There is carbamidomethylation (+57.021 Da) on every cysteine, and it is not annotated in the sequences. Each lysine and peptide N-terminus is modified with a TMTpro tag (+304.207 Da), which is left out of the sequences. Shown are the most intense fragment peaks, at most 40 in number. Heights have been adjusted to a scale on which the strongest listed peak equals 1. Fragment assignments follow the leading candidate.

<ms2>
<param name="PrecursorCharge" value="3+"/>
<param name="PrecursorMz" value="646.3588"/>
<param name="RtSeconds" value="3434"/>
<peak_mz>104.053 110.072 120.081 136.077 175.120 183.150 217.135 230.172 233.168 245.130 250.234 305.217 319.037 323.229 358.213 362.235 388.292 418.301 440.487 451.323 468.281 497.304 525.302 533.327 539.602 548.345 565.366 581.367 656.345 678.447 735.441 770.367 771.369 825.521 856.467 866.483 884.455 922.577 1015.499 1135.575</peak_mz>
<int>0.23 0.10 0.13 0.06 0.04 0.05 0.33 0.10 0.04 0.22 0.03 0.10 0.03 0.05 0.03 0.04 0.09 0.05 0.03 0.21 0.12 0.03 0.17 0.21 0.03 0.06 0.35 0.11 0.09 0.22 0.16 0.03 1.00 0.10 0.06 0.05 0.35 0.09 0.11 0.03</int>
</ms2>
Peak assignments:
mz,ion
451.323,y1
565.366,y2
678.447,y3
825.521,y4
922.577,y5
362.235,b1
525.302,b2
656.345,b3
771.369,b4
884.455,b5
1015.499,b6
548.345,y2-NH3
497.304,a2
856.467,a5
217.135,internal PF-CO
245.130,internal PF
358.213,internal PFI
104.053,Imm-M
120.081,Imm-F
136.077,Imm-Y
305.217,tag ion
Shortlist:
* GYMDLMPFINK - 99%
Error: +5.1 ppm; Bonds covered: 10 of 10; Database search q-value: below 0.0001; Protein's organism: Mus musculus; Observed mass: 1936.055 Da

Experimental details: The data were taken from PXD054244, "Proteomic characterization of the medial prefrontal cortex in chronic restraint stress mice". Organism: Mus musculus. Recorded for this sample: material: medial prefrontal cortex. Protein cleavage by trypsin. MS/MS acquired on Orbitrap Fusion Lumos.